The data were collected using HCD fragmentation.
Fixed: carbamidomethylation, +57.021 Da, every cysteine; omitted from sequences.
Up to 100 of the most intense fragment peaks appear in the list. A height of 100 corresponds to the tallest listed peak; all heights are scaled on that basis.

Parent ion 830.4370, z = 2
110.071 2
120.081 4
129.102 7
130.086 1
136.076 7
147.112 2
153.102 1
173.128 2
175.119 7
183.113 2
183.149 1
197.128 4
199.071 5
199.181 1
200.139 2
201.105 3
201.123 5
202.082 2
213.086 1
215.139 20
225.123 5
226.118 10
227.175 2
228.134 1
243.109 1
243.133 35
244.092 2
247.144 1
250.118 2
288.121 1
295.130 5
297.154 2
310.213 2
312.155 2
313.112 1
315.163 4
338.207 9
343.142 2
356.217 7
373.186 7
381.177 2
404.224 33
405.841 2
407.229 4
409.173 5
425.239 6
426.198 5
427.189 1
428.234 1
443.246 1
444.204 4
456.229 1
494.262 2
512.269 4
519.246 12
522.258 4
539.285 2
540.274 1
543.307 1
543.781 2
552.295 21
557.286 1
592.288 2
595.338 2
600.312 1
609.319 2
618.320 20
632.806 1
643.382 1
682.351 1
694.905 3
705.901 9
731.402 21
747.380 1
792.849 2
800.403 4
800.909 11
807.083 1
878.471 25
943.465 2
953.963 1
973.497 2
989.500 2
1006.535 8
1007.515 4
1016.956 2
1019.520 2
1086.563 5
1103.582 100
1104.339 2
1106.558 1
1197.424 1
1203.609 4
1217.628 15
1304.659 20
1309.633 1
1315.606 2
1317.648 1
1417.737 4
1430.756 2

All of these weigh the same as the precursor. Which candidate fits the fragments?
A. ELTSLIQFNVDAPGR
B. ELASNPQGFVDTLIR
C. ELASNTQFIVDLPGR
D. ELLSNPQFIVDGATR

The answer is D.

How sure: 0.99
Ion assignments: 120.081 imm. F; 173.128 int(LS-CO); 175.119 y1; 183.113 int(LS-H2O); 199.181 int(LL-CO); 201.123 int(LS); 202.082 int(SN); 215.139 a2; 225.123 b2-H2O; 226.118 int(PQ); 227.175 int(LL); 243.133 b2; 244.092 int(DGA); 297.154 int(LSN-H2O); 315.163 int(LSN); 338.207 b3-H2O; 356.217 b3; 373.186 int(PQF); 404.224 y4; 425.239 b4-H2O; 443.246 b4; 519.246 y5; 539.285 b5-H2O; 543.781 y10-NH3²⁺; 552.295 y10²⁺; 557.286 b5; 600.312 y6-H2O; 609.319 y11²⁺; 618.320 y6; 731.402 y7; 878.471 y8; 989.500 y9-NH3; 1006.535 y9; 1086.563 y10-NH3; 1103.582 y10; 1217.628 y11; 1304.659 y12; 1417.737 y13